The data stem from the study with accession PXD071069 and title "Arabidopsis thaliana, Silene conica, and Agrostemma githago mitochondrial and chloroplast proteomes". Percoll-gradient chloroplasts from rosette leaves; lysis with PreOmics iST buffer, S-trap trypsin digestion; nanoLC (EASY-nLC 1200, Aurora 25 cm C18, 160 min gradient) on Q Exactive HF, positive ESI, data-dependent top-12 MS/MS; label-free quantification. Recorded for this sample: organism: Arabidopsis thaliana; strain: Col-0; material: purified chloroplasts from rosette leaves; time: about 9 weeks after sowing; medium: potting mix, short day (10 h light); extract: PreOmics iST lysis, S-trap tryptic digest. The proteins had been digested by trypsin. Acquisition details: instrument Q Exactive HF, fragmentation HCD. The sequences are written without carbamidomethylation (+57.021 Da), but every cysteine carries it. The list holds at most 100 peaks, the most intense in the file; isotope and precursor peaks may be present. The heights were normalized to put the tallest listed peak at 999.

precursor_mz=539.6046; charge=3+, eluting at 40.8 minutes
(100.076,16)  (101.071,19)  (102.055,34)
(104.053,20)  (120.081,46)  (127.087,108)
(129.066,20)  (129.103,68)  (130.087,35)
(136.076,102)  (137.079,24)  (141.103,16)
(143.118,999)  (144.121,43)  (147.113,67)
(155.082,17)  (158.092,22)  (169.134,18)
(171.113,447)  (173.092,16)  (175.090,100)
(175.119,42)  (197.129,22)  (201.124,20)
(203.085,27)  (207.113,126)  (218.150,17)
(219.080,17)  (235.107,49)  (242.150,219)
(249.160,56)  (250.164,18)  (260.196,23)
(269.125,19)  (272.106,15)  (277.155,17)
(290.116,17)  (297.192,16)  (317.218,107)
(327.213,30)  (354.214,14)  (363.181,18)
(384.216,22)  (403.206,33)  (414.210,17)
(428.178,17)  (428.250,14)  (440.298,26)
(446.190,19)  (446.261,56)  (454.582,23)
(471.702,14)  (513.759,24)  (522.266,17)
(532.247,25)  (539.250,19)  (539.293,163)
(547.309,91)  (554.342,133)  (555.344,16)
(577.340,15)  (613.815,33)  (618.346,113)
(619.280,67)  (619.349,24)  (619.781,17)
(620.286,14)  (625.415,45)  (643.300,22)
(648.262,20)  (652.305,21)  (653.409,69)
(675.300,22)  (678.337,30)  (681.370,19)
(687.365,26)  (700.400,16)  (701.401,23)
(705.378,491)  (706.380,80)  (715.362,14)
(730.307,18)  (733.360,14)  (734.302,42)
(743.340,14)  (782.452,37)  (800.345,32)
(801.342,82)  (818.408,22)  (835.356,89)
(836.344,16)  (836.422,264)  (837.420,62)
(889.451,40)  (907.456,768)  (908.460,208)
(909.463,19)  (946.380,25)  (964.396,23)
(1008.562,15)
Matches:
1. RLGLNVETDSENNR [0.90]
Chemical formula: C64H109N23O26; Monoisotopic mass: 1615.7914 Da; Error: +0.3 ppm; Explained intensity: 13%; Cleavages seen: 10 of 13; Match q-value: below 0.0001; Residues whose order the peaks leave open: R1-G3
What each peak is: 175.119 y(1)+, 403.206 y(3)+, 532.247 y(4)+, 619.280 y(5)+, 734.302 y(6)+, 835.356 y(7)+, 964.396 y(8)+, 327.213 b(3)+, 440.298 b(4)+, 554.342 b(5)+, 653.409 b(6)+, 782.452 b(7)+, 158.092 y(1)-NH3+, 946.380 y(8)-H2O+, 127.087 b(2)-NH3++, 625.415 a(6)+, 102.055 E immonium, 555.344 b(5)+ 13C, 620.286 y(5)+ 13C